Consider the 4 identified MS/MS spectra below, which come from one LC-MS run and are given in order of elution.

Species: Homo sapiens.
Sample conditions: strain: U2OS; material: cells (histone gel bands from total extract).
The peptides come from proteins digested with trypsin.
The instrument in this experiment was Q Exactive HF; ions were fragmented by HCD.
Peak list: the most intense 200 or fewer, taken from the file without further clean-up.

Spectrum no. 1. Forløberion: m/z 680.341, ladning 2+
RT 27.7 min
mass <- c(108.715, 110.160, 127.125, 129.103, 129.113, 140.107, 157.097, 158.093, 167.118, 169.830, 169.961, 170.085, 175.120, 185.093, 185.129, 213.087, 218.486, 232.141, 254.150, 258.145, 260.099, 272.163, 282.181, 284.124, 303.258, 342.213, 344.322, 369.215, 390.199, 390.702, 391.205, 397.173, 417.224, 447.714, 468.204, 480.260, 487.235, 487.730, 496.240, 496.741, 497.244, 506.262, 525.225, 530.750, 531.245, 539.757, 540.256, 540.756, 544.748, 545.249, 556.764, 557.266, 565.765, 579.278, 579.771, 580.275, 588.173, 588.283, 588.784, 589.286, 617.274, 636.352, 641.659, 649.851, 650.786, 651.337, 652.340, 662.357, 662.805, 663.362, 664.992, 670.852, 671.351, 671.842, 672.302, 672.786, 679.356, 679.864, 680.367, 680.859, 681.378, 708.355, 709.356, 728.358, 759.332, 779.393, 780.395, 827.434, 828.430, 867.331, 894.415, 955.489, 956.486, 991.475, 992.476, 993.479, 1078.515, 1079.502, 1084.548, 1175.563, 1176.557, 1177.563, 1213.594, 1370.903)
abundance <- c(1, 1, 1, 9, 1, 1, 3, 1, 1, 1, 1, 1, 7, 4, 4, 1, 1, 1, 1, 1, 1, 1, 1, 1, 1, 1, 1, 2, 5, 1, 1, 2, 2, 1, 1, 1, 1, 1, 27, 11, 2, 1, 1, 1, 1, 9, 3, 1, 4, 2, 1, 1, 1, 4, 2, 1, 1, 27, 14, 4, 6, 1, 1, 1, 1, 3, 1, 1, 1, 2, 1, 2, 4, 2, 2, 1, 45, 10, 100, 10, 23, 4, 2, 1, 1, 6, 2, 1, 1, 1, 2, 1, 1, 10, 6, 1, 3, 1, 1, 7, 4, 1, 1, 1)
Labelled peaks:
175.120,y1 +R
232.141,y2 +G
417.224,y4 +GQ
651.337,y6 +PH
708.355,y7 +G
779.393,y8 +A
390.199,y8^2
894.415,y9 +D
447.714,y9^2
991.475,y10 +P
496.240,y10^2
1078.515,y11 +S
539.757,y11^2
1175.563,y12 +P
588.283,y12^2
282.181,b2 +K[Propionyl]P
369.215,b3 +S
158.093,y1-NH3
487.235,y10-H2O^2
487.730,y10-NH3^2
530.750,y11-H2O^2
531.245,y11-NH3^2
579.278,y12-H2O^2
579.771,y12-NH3^2
157.097,int(PS-CO)
185.093,int(PS)
213.087,int(PD)
284.124,int(PDA)
397.173,int(PSPD)
129.113,imm R
390.702,y8^2 iso1
391.205,y8^2 iso2
496.741,y10^2 iso1
497.244,y10^2 iso2
540.256,y11^2 iso1
540.756,y11^2 iso2
580.275,y12-NH3^2 iso1
588.784,y12^2 iso1
589.286,y12^2 iso2
652.340,y6 iso1
709.356,y7 iso1
780.395,y8 iso1
992.476,y10 iso1
993.479,y10 iso2
1176.557,y12 iso1
1177.563,y12 iso2
Ranking:
* K[Propionyl]PSPDAGPHGQGR (prob. 85%)
* [Propionyl]-KPSPDAGPHGQGR (prob. 5%)
Backbone bonds with an ion: 10 of 12
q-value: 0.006
From protein: Reticulocalbin-3 (RCN3, Q96D15)

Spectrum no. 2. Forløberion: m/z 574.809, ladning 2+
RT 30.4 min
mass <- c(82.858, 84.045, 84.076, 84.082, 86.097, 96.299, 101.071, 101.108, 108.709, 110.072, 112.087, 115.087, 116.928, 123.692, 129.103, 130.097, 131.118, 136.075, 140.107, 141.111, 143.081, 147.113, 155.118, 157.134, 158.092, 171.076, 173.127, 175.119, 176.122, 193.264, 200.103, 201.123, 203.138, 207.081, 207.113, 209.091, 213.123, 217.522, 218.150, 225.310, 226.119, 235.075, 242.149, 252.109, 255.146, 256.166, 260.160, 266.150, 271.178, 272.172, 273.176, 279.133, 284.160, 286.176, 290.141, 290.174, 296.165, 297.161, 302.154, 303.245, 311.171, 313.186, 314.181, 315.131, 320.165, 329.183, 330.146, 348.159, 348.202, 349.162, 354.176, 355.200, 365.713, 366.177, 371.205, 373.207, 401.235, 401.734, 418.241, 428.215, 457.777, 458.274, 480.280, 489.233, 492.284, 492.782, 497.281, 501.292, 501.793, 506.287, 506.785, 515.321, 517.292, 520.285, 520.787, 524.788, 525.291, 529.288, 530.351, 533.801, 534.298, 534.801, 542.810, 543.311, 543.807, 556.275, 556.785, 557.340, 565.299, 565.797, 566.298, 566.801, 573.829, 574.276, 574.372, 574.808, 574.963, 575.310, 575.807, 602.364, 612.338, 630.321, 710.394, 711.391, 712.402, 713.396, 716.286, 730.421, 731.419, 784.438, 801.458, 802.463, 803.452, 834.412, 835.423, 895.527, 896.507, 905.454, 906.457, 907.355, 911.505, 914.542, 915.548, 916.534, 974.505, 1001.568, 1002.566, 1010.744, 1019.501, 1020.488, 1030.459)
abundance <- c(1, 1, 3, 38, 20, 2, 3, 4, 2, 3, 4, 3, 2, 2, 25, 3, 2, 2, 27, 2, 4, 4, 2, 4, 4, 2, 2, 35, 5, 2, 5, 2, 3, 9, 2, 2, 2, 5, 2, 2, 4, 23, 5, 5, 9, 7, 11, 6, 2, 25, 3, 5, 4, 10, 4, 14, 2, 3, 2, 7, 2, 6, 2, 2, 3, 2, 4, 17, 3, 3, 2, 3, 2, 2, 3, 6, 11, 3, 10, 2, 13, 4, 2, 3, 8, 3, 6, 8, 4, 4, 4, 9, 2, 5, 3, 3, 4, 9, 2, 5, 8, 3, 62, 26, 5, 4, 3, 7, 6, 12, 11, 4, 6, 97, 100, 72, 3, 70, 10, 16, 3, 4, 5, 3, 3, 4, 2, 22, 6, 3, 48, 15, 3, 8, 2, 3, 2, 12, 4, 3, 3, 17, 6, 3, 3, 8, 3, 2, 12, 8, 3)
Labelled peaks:
175.119,y1 +R
418.241,y3 +KD
602.364,y4 +K[Propionyl]
730.421,y5 +Q
365.713,y5^2
801.458,y6 +A
401.235,y6^2
914.542,y7 +L
457.777,y7^2
1001.568,y8 +S
501.292,y8^2
235.075,b2 +M[Oxidation]S
348.159,b3 +L
974.505,b8
158.092,y1-NH3
713.396,y5-NH3
784.438,y6-NH3
492.284,y8-H2O^2
171.076,b2-CH4SO
284.160,b3-CH4SO
330.146,b3-H2O
355.200,b4-CH4SO
207.081,a2
320.165,a3
542.810,prec-CH4SO^2
565.797,prec-H2O^2
574.808,prec^2
313.186,int(LAQ)
84.045,imm Q-NH3
84.082,imm K-NH3
86.097,imm L/I
101.071,imm Q
101.108,imm K
112.087,imm R-NH3
176.122,y1 iso1
349.162,b3 iso1
401.734,y6^2 iso1
458.274,y7^2 iso1
492.782,y8-H2O^2 iso1
501.793,y8^2 iso1
543.311,prec-CH4SO^2 iso1
566.298,prec-H2O^2 iso1
566.801,prec-H2O^2 iso2
575.310,prec^2 iso1
575.807,prec^2 iso2
731.419,y5 iso1
802.463,y6 iso1
915.548,y7 iso1
1002.566,y8 iso1
Ranking:
* M[Oxidation]SLAQK[Propionyl]KDR (prob. 90%)
Backbone bonds with an ion: 7 of 8
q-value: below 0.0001
From protein: Large ribosomal subunit protein uL18 (RPL5, P46777)

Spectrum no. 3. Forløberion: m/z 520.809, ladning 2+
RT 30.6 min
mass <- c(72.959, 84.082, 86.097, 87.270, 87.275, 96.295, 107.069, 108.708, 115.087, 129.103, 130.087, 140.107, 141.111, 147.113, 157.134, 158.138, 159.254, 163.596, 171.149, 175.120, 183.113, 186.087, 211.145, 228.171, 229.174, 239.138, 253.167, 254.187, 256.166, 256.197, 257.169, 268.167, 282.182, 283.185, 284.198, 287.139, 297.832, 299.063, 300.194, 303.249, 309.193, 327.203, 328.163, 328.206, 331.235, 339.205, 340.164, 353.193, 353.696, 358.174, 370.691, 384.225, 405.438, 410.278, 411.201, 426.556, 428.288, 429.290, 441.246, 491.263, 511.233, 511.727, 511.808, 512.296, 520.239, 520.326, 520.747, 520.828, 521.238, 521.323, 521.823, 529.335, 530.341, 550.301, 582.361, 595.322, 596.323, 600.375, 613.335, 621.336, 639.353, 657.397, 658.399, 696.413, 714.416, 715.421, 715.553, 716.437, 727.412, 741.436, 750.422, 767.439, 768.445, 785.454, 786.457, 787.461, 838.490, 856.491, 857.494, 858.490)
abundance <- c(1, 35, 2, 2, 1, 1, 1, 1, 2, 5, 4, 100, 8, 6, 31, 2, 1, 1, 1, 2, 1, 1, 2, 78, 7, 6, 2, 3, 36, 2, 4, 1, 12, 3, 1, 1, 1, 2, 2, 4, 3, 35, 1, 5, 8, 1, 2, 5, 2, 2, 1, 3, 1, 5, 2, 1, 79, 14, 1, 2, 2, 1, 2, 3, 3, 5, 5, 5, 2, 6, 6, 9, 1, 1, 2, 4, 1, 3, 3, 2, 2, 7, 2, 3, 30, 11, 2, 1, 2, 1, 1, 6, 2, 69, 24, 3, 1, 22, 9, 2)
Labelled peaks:
147.113,y1 +K
331.235,y2 +K[Propionyl]
428.288,y3 +P
529.335,y4 +T
600.375,y5 +A
657.397,y6 +G
714.416,y7 +G
785.454,y8 +A
856.491,y9 +A
256.166,b2 +K[Propionyl]A
327.203,b3 +A
384.225,b4 +G
441.246,b5 +G
613.335,b7 +AT
129.103,y1-H2O
130.087,y1-NH3
410.278,y3-H2O
582.361,y5-H2O
767.439,y8-H2O
239.138,b2-NH3
309.193,b3-H2O
595.322,b7-H2O
157.134,a1
228.171,a2
511.808,prec-H2O^2
512.296,prec-NH3^2
186.087,int(AGG)
254.187,int(PK[Propionyl]-CO)
282.182,int(PK[Propionyl])
84.082,imm K-NH3
158.138,a1 iso1
229.174,a2 iso1
257.169,b2 iso1
283.185,int(PK[Propionyl]) iso1
328.206,b3 iso1
429.290,y3 iso1
530.341,y4 iso1
596.323,b7-H2O iso1
658.399,y6 iso1
715.421,y7 iso1
768.445,y8-H2O iso1
786.457,y8 iso1
787.461,y8 iso2
857.494,y9 iso1
858.490,y9 iso2
Ranking:
* K[Propionyl]AAGGATPK[Propionyl]K (prob. 90%)
Backbone bonds with an ion: 9 of 9
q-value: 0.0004
From protein: Histone H1.2 (H1-2, P16403)

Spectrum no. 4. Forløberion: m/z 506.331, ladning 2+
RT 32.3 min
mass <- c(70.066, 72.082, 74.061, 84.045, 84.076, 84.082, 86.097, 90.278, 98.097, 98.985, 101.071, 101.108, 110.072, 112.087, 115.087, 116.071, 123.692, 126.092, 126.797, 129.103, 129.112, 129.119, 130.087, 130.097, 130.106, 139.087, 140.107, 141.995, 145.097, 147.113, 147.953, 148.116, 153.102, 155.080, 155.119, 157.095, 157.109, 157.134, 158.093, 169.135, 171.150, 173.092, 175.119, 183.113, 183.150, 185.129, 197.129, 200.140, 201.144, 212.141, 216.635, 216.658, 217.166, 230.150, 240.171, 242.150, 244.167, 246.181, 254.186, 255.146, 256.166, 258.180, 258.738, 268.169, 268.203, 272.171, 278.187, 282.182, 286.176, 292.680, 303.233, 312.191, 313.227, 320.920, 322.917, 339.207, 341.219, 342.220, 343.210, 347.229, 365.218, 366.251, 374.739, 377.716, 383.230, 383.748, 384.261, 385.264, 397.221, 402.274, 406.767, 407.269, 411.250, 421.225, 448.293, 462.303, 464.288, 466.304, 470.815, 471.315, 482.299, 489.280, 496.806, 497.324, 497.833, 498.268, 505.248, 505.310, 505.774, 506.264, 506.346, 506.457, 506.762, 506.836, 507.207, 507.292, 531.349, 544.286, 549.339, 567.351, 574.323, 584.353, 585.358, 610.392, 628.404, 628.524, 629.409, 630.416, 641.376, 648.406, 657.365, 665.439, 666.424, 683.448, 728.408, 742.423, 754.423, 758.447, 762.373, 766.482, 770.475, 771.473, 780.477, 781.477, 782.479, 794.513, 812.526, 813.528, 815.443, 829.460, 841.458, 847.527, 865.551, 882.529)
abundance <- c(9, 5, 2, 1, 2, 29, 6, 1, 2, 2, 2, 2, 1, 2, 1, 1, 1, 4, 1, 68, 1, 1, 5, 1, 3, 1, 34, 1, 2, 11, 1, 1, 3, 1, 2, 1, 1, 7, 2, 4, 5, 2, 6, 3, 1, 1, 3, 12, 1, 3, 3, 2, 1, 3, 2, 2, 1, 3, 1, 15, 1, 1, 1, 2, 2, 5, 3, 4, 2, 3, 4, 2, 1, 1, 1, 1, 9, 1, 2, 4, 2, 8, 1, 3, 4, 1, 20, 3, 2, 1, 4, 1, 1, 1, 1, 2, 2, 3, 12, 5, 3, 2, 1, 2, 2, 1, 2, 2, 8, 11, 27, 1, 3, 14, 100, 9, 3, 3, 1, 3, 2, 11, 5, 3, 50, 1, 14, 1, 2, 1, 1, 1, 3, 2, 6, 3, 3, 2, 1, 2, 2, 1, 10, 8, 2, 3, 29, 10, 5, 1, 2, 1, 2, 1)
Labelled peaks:
147.113,y1 +K
246.181,y2 +V
347.229,y3 +T
531.349,y4 +K[Propionyl]
628.404,y5 +P
812.526,y6 +K[Propionyl]
406.767,y6^2
470.815,y7^2 +K
200.140,b2 +AK
384.261,b3 +K[Propionyl]
665.439,b5 +PK[Propionyl]
766.482,b6 +T
383.748,b6^2
865.551,b7 +V
129.103,y1-H2O
130.087,y1-NH3
610.392,y5-H2O
794.513,y6-H2O
462.303,y7-NH3^2
183.113,b2-NH3
366.251,b3-H2O
464.288,b4-NH3
648.406,b5-NH3
374.739,b6-H2O^2
497.324,prec-H2O^2
365.218,int(PK[Propionyl]T-H2O)
383.230,int(PK[Propionyl]T)
466.304,int(K[Propionyl]PK[Propionyl])
482.299,int(PK[Propionyl]TV)
567.351,int(K[Propionyl]PK[Propionyl]T)
70.066,imm P
72.082,imm V
74.061,imm T
84.082,imm K-NH3
101.108,imm K
148.116,y1 iso1
201.144,b2 iso1
385.264,b3 iso1
407.269,y6^2 iso1
471.315,y7^2 iso1
629.409,y5 iso1
630.416,y5 iso2
813.528,y6 iso1
Ranking:
* AKK[Propionyl]PK[Propionyl]TVK (prob. 90%)
Backbone bonds with an ion: 7 of 7
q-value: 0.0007
From protein: Histone H1.0 (H1-0, P07305)